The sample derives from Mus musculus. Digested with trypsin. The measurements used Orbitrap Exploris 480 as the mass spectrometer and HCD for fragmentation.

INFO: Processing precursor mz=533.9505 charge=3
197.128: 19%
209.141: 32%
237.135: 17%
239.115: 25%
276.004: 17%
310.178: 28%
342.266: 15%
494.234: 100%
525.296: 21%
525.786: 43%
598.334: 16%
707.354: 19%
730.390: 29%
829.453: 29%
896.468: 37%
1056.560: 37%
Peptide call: HLDQPLPTSISTYK (low)
Observed mass: 1598.830 Da
Assigned peaks: 310.178 [y2] | 494.234 [b4] | 896.468 [y8]